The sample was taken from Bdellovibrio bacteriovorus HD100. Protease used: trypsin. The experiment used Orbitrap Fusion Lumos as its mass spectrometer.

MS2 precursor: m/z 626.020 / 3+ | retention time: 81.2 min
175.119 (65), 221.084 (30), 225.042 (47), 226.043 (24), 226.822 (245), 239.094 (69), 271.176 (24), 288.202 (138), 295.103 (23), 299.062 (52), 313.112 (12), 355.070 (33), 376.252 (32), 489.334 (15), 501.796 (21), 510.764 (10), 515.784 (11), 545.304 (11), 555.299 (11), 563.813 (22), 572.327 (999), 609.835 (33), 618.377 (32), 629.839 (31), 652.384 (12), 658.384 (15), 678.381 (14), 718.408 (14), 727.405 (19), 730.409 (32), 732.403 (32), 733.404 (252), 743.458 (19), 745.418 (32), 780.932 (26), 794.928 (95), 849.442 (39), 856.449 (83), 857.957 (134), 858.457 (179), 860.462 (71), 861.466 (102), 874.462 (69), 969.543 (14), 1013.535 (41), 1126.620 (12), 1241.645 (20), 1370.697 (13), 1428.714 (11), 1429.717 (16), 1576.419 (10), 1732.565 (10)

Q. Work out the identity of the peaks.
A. 175.119: y1; 271.176: y2-NH3; 288.202: y2; 376.252: b1; 489.334: b2; 501.796: b6++; 515.784: y8++; 545.304: y4; 563.813: y9-NH3++; 572.327: y9++; 609.835: b8++; 618.377: b3; 629.839: y10++; 658.384: y5; 727.405: y6-H2O; 730.409: b10++; 733.404: b4; 745.418: y6; 794.928: b11++; 856.449: y7-H2O; 874.462: y7; 1013.535: y8-NH3; 1126.620: y9-NH3; 1241.645: y10-NH3; 1370.697: y11-NH3

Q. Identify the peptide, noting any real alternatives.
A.
#1 [+304.2071]-ALEDIRESIQELR | almost certain

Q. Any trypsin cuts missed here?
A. Count: 1. Location: after R6.

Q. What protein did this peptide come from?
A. Oligoribonuclease (Bd1346, Q6MNB4), residues 153 to 165.

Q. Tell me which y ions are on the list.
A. y1, y2, y4, y5, y6, y7, y8, y9 and y10.